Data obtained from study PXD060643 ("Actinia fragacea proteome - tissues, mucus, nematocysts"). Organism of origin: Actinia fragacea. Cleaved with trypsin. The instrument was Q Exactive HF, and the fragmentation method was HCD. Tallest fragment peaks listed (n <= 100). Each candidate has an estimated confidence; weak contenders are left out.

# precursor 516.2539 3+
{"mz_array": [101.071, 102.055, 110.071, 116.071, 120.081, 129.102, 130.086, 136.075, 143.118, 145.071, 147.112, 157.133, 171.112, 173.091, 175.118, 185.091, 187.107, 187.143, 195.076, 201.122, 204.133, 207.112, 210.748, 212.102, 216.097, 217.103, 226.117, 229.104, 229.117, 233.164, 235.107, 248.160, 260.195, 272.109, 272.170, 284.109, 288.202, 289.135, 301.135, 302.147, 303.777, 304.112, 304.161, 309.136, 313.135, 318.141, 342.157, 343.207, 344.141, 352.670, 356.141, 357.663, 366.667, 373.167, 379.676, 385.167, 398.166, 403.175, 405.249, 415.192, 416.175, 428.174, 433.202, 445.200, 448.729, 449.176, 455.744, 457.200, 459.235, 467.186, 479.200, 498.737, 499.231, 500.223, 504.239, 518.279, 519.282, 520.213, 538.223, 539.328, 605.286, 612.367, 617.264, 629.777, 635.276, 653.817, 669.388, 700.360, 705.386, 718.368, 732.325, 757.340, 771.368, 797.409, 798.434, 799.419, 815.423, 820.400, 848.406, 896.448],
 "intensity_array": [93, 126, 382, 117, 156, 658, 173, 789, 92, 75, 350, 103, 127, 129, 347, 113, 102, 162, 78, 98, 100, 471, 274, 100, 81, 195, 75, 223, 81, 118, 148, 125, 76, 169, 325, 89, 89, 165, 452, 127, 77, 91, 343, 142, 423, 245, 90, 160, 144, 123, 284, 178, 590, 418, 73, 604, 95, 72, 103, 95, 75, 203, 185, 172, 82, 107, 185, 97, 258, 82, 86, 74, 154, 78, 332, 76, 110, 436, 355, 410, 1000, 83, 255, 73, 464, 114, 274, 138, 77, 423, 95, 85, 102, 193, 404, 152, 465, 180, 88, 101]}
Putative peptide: EAEHAPPPLTAEER (0.99)
Mods: none | Chemical formula: C66H103N19O24 | Monoisotopic mass: 1545.7423 Da | Share of listed intensity explained: 37% | Bond coverage: 10 of 13 | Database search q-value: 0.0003 | Protein: Twinfilin (LOC116298198, A0A6P8I3L8) | Measured neutral mass: 1545.740 Da | Residues the ladder does not order: E1-H4
Ion assignments: a1 = 102.055 | immonium H = 110.071 | a2 = 173.091 | y1 = 175.118 | y3 2+ = 217.103 | y2 = 304.161 | b6-H2O 2+ = 309.136 | b6 2+ = 318.141 | b7-H2O 2+ = 357.663 | b7 2+ = 366.667 | internal PPPL = 405.249 | b8 2+ = 415.192 | y3-NH3 = 416.175 | y3 = 433.202 | b4-H2O = 449.176 | b4 = 467.186 | y4 = 504.239 | b5-H2O = 520.213 | b5 = 538.223 | y5 = 605.286 | b6-H2O = 617.264 | b6 = 635.276 | y6-H2O = 700.360 | y6 = 718.368 | b7 = 732.325 | y7-H2O = 797.409 | y7 = 815.423